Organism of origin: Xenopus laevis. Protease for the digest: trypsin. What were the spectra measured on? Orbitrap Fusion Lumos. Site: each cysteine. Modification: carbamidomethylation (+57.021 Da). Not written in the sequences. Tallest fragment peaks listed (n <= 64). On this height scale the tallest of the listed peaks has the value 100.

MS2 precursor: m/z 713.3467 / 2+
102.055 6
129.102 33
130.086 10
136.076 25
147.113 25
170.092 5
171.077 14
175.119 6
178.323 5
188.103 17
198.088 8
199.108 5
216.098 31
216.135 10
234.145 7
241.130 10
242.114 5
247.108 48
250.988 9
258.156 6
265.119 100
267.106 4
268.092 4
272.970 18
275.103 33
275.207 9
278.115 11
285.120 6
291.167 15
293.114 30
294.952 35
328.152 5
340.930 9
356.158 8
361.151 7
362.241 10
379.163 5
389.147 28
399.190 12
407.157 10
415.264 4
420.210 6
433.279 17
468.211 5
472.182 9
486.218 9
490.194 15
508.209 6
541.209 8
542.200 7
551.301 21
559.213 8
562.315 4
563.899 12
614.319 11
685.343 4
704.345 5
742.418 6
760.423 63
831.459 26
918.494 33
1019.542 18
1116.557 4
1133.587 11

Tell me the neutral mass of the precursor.
1424.679 Da [(m/z − 1.00728) × 2].

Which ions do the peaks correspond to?
m/z 147.113: y1
m/z 275.207: y2
m/z 362.241: y3
m/z 433.279: y4
m/z 760.423: y7
m/z 831.459: y8
m/z 918.494: y9
m/z 1019.542: y10
m/z 1133.587: y11
m/z 293.114: b2
m/z 407.157: b3
m/z 508.209: b4
m/z 129.102: y1-H2O
m/z 130.086: y1-NH3
m/z 415.264: y4-H2O
m/z 742.418: y7-H2O
m/z 1116.557: y11-NH3
m/z 275.103: b2-H2O
m/z 389.147: b3-H2O
m/z 490.194: b4-H2O
m/z 102.055: a1
m/z 265.119: a2
m/z 379.163: a3
m/z 704.345: precursor-H2O^2
m/z 188.103: internal NT-CO
m/z 198.088: internal NT-H2O
m/z 199.108: internal PT
m/z 216.098: internal NT
m/z 216.135: internal SK
m/z 278.115: internal YN
m/z 328.152: internal PTE
m/z 399.190: internal APTE
m/z 486.218: internal PTEAS
m/z 614.319: internal PTEASK
m/z 136.076: Y immonium

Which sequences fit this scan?
EYNTSAPTEASKK 99%